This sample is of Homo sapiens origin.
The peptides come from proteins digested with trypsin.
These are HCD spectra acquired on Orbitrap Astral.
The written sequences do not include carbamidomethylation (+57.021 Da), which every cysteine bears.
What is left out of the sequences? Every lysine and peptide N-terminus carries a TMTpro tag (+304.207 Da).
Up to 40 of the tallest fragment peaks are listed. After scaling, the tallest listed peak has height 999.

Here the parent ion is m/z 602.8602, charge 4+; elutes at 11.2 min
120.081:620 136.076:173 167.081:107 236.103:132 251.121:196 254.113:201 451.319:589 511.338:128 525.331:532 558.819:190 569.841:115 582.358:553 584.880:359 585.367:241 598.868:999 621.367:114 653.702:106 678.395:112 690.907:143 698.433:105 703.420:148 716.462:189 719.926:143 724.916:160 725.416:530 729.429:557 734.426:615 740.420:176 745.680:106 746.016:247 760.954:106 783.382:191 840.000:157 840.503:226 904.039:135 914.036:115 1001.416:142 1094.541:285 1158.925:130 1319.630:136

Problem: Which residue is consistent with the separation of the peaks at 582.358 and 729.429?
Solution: Gap of 147.071 observed, consistent with residue mass 147.068 for phenylalanine (F).

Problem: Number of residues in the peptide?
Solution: 13 residues long.

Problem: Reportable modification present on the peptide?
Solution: No, there is none to report.

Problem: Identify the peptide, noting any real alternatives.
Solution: KTPNFPSSVLFMK (confidence 99%)

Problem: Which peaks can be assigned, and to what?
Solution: 598.868 -> b5^2, 120.081 -> immonium F, 734.426 -> b8^2, 451.319 -> y1, 729.429 -> y3, 582.358 -> y2, 525.331 -> b4^2, 725.416 -> b8-18^2, 840.503 -> b10^2, 690.907 -> b7^2, 914.036 -> b11^2

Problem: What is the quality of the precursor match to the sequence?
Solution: The expected m/z is 602.8603, making the error -0.1 ppm.

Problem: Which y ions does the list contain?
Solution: y1, y2 and y3.

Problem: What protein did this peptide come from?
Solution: Myoferlin (MYOF, Q9NZM1), residues 1348 to 1360.